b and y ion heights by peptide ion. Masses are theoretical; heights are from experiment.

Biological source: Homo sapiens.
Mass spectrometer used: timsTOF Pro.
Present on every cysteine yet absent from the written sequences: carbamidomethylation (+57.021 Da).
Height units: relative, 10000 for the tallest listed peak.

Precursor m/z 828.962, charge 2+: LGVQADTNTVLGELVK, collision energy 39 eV
> 398.240/10000 "b4"
> 469.277/3862 "b5"
> 545.329/5840 "y5"
> 584.304/7524 "b6"
> 658.413/5645 "y6"
> 685.352/6436 "b7"
> 757.482/2377 "y7"
> 799.394/4851 "b8"
> 858.529/7031 "y8"
> 972.572/4753 "y9"
> 999.511/6040 "b10"
> 1073.620/5444 "y10"
> 1169.616/3564 "b12"
> 1188.647/8418 "y11"
> 1387.743/2278 "y13"

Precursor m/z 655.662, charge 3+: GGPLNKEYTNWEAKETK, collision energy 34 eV
> 325.187/8984 "b4"
> 505.298/4832 "y4"
> 576.335/10000 "y5"
> 696.367/3813 "b7"
> 705.378/5171 "y6"
> 763.878/8389 "y12²⁺"
> 794.891/5337 "b14²⁺"
> 859.413/4067 "b15²⁺"
> 859.431/6187 "b8"
> 891.457/4321 "y7"
> 960.479/3220 "b9"
> 1005.500/4661 "y8"
> 1074.521/6523 "b10"

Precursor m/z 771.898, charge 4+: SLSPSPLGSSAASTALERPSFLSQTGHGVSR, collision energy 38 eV
> 288.155/8535 "b3"
> 418.241/10000 "y4"
> 555.300/2134 "y5"
> 612.321/6401 "y6"
> 713.369/3354 "y7"
> 764.903/5610 "y14²⁺"
> 826.430/3901 "b9"
> 885.966/5059 "y16²⁺"
> 928.460/3293 "y9"
> 1015.524/7866 "y19²⁺"
> 1051.043/9209 "y20²⁺"
> 1086.561/5854 "y21²⁺"
> 1202.104/3901 "y24²⁺"

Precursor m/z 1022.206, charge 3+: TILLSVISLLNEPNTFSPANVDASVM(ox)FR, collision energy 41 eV
> 328.223/2947 "b3"
> 441.307/4045 "b4"
> 469.223/5840 "y3"
> 528.339/4739 "b5"
> 568.291/3352 "y4"
> 611.798/7632 "y11²⁺"
> 627.408/3179 "b6"
> 655.314/10000 "y12²⁺"
> 655.323/2717 "y5"
> 726.360/4219 "y6"
> 728.848/2773 "y13²⁺"
> 740.492/6592 "b7"
> 827.524/4856 "b8"
> 841.387/3005 "y7"
> 884.920/6533 "y16²⁺"
> 949.441/3005 "y17²⁺"
> 1006.463/4624 "y18²⁺"
> 1053.692/1676 "b10"
> 1054.499/2312 "y9"
> 1063.005/3872 "y19²⁺"
> 1119.547/4509 "y20²⁺"
> 1125.536/2485 "y10"
> 1222.589/2544 "y11"
> 1309.620/5088 "y12"
> 1456.689/2773 "y13"

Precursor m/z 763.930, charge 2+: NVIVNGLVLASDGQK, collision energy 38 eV
> 327.203/3806 "b3"
> 332.193/5547 "y3"
> 426.271/3032 "b4"
> 534.252/4324 "y5"
> 605.289/3999 "y6"
> 718.373/6582 "y7"
> 817.441/10000 "y8"
> 930.525/4065 "y9"
> 987.547/2258 "y10"
> 1101.590/7163 "y11"
> 1412.811/581 "y14"

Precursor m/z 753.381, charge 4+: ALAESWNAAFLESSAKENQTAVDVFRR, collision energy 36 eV
> 256.166/10000 "b3"
> 603.323/6953 "y10²⁺"
> 692.384/5166 "y5"
> 854.442/5894 "y15²⁺"
> 918.964/6821 "y16²⁺"
> 975.506/1722 "y17²⁺"
> 1049.040/5430 "y18²⁺"
> 1061.505/2185 "b10"
> 1084.558/3975 "y19²⁺"
> 1120.077/2847 "y20²⁺"
> 1177.098/5562 "y21²⁺"

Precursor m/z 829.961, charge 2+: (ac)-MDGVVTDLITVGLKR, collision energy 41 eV
> 289.085/3987 "b2"
> 346.107/10000 "b3"
> 445.175/3950 "b4"
> 473.319/3879 "y4"
> 544.244/1886 "b5"
> 645.291/3025 "b6"
> 673.436/3950 "y6"
> 786.520/3772 "y7"
> 873.402/3452 "b8"
> 899.604/1103 "y8"
> 986.486/961 "b9"
> 1014.631/2384 "y9"
> 1115.678/427 "y10"
> 1214.747/1139 "y11"

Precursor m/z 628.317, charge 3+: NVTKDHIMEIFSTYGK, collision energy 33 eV
> 214.119/2957 "b2"
> 315.166/4131 "b3"
> 348.177/5259 "b6²⁺"
> 367.198/3992 "y3"
> 404.719/5728 "b7²⁺"
> 468.245/2113 "y4"
> 534.761/5820 "b9²⁺"
> 555.277/5728 "y5"
> 558.288/6665 "b5"
> 591.303/2583 "b10²⁺"
> 663.332/4553 "y11²⁺"
> 664.837/5024 "b11²⁺"
> 695.347/10000 "b6"
> 702.346/8403 "y6"
> 720.845/423 "y12²⁺"
> 808.431/2771 "b7"
> 815.430/3193 "y7"
> 835.416/3474 "y14²⁺"
> 939.472/3896 "b8"
> 944.472/3755 "y8"
> 1075.513/1925 "y9"
> 1181.598/3145 "b10"
> 1440.683/2583 "y12"

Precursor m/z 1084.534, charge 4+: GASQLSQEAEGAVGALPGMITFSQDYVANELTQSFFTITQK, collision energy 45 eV
> 376.219/5037 "y3"
> 590.351/10000 "y5"
> 672.331/5412 "b7"
> 737.419/3382 "y6"
> 884.488/4286 "y7"
> 1001.453/3308 "b10"
> 1058.475/676 "b11"
> 1129.512/6540 "b12"
> 1184.079/5711 "y20²⁺"
> 1228.580/2029 "b13"
> 1313.710/5187 "y11"
> 1433.702/4059 "y25²⁺"
> 1469.723/5037 "b16"

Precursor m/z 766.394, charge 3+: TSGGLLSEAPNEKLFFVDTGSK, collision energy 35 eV
> 392.214/2087 "y4"
> 416.214/9341 "b5"
> 606.309/6045 "y6"
> 741.385/7363 "y13²⁺"
> 753.378/2527 "y7"
> 776.904/9561 "y14²⁺"
> 816.410/7471 "b9"
> 841.425/7583 "y15²⁺"
> 884.941/10000 "y16²⁺"
> 998.025/6812 "y18²⁺"
> 1013.530/9121 "y9"
> 1055.047/7363 "y20²⁺"
> 1544.796/989 "b15"